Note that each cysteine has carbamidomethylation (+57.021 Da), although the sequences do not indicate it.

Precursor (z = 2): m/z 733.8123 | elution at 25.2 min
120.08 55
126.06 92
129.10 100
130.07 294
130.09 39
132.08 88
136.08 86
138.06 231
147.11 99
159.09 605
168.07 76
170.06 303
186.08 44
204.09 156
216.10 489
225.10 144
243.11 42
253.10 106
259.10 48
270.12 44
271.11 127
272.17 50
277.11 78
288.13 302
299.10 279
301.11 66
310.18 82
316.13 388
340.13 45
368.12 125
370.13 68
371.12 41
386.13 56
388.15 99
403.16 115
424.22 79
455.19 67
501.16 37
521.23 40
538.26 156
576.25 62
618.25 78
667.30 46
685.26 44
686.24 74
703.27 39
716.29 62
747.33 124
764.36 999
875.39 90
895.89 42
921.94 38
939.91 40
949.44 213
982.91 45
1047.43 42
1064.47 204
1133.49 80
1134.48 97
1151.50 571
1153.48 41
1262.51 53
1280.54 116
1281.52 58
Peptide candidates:
1) WESN[+0.9840]GQPENNYK	high, 99%
Mods: deamidation on N4
Formula: C63H87N17O24
Monoisotopic mass: 1465.6110 Da
Error: -0.6 ppm
Measured neutral mass: 1465.610 Da
Annotation:
147.11 y1
310.18 y2
424.22 y3
538.26 y4
667.30 y5
764.36 y6
949.44 y8
1064.47 y9
1151.50 y10
576.25 y10²⁺
1280.54 y11
316.13 b2
403.16 b3
703.27 b6
129.10 y1-H2O
130.09 y1-NH3
521.23 y4-NH3
747.33 y6-NH3
875.39 y7-NH3
1047.43 y9-NH3
1133.49 y10-H2O
501.16 b4-NH3
685.26 b6-H2O
686.24 b6-NH3
288.13 a2
301.11 int(N[+0.9840]GQ)
388.15 int(SN[+0.9840]GQ)
455.19 int(PENN)
618.25 int(PENNY)
136.08 imm(Y)
159.09 imm(W)
1134.48 y10-H2O 13C

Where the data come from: Organism: Homo sapiens. The sample: material: serum antibodies; clinical group: pemphigus; extract: desmoglein affinity-purified (bound) fraction; method: LC-MS/MS, Q Exactive Plus. Fragmentation = HCD.